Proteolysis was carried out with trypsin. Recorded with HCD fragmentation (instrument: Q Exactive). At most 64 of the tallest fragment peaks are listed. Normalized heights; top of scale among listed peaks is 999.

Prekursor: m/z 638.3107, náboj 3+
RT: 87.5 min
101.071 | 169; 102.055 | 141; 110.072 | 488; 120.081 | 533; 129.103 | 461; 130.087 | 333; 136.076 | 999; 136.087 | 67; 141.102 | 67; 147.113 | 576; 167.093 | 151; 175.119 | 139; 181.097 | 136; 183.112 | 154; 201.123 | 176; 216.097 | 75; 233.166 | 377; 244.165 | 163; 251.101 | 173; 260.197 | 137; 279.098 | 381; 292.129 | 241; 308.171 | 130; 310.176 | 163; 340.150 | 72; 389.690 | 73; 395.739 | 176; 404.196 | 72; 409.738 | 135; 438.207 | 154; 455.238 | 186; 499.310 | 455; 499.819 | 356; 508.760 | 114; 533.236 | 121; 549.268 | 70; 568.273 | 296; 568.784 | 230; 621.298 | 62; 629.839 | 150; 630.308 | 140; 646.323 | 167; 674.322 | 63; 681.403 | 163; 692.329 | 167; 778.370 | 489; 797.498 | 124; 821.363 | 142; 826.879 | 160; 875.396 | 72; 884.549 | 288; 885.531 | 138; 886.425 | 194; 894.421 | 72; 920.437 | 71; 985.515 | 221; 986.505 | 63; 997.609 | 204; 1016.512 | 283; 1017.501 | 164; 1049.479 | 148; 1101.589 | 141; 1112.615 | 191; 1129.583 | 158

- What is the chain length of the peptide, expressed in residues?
  Residue count: 15.

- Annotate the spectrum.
  immonium Q: 101.07
immonium H: 110.07
immonium F: 120.08
y1-H2O: 129.10
y1-NH3: 130.09
immonium Y: 136.08
y1: 147.11
a2: 233.17
y2: 310.18
y6++: 389.69
b6++: 409.74
b3: 455.24
y4-NH3: 549.27
b9++: 568.27
b11++: 674.32
b5: 681.40
y6: 778.37
y13++: 826.88
y7-H2O: 875.40

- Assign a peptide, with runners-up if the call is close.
  #1 FIH(cam)LLHSDDPDQQYK	fairly confident, 85%

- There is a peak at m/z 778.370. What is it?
  m/z 778.370 corresponds to y6, i.e. the last 6 residues (PDQQYK), charge 1+.